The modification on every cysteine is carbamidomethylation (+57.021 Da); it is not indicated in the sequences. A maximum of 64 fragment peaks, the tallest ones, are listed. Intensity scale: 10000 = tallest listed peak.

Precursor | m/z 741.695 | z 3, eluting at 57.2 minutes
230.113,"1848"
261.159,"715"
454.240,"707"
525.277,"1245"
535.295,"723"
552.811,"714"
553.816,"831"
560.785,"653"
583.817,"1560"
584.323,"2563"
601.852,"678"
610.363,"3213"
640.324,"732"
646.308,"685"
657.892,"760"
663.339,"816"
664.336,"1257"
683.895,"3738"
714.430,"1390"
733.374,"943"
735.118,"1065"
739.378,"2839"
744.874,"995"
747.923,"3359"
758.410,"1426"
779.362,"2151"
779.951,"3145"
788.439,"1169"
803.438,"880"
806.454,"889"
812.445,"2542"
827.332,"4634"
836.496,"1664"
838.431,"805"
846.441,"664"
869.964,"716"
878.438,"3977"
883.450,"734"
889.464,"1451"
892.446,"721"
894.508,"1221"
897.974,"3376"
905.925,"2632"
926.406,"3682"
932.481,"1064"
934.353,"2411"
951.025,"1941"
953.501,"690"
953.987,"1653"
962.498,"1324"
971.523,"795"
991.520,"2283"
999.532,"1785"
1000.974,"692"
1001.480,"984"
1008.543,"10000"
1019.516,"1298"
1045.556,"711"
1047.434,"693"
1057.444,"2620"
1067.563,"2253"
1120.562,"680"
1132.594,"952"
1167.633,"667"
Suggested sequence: HLAVNLGTFNVMVN(deam)GYCAGGK
Certainty: likely
Not ruled out: nothing close
Fragment ions: 261.159: y3 | 525.277: b10-H2O++ | 535.295: b5 | 583.817: b11++ | 640.324: b12-H2O++ | 788.439: b8-H2O | 806.454: b8 | 827.332: y8 | 926.406: y9 | 1001.480: b19-H2O++ | 1057.444: y10 | 1067.563: b10

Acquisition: The sample comes from Arabidopsis thaliana. Recorded for this sample: extract: IgG bead affinity purification, in-gel tryptic digest. The sample was digested using trypsin. Analysis was carried out on maXis.